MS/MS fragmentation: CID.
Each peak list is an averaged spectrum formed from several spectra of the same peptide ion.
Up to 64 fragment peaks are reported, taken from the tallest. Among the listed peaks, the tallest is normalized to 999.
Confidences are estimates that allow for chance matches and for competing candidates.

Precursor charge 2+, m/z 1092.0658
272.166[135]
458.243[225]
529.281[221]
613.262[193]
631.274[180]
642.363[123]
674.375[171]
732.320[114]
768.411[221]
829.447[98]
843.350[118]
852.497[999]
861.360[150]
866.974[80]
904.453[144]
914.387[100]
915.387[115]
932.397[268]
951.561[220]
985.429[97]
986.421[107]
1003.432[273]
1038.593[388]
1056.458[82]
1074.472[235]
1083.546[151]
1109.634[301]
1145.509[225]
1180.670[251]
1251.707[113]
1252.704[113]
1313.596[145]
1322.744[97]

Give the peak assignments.
272.166: y2 | 458.243: y3 | 529.281: y4 | 642.363: y5 | 852.497: y7 | 951.561: y8 | 1038.593: y9 | 1109.634: y10 | 1180.670: y11 | 1251.707: y12 | 1322.744: y13 | 631.274: b6 | 732.320: b7 | 861.360: b8 | 932.397: b9 | 1003.432: b10 | 1074.472: b11 | 1145.509: b12 | 768.411: y15-NH3++ | 613.262: b6-H2O | 843.350: b8-H2O | 914.387: b9-H2O | 985.429: b10-H2O | 1056.458: b11-H2O | 1313.596: b14-H2O | 1083.546: p-NH3++ | 915.387: b9-H2O iso1 | 986.421: b10-H2O iso1 | 1252.704: y12 iso1

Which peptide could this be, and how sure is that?
#1 SGWNSVTEAAAASVPLLAWPR 0.99

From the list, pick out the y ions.
y2, y3, y4, y5, y7, y8, y9, y10, y11, y12 and y13.

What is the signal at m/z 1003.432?
m/z 1003.432 is identified as b10, representing the first 10 residues (SGWNSVTEAA), charge 1+.

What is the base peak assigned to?
Assignment for m/z 852.497: y7, i.e. the last 7 residues (PLLAWPR), charge 1+.